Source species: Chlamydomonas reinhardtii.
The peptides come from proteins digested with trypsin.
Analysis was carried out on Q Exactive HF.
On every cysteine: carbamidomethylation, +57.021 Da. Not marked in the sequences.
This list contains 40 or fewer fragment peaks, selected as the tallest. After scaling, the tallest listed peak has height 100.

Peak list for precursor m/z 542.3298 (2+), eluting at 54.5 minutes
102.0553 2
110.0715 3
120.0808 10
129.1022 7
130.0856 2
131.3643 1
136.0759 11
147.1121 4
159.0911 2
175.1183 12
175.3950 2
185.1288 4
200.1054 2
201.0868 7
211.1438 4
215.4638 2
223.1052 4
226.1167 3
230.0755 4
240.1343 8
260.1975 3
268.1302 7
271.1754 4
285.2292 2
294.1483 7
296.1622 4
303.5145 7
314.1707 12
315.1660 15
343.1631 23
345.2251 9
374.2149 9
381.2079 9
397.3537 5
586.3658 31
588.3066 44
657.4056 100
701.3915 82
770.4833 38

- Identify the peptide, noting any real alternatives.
  EALLALVAQR
Probability: 0.99
Also possible: none found

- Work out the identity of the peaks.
  102.06 a1, 175.12 y1, 185.13 internal AL, 201.09 b2, 296.16 b3-H2O, 314.17 b3, 374.21 y3, 586.37 y5, 657.41 y6, 770.48 y7

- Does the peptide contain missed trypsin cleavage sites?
  None were missed.

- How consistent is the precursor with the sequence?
  The m/z calculates to 542.3297, so the error is +0.2 ppm.

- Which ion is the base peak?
  You are looking at y6 at m/z 657.4056, which corresponds to the last 6 residues (ALVAQR), charge 1+.

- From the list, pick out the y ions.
  y1, y3, y5, y6 and y7.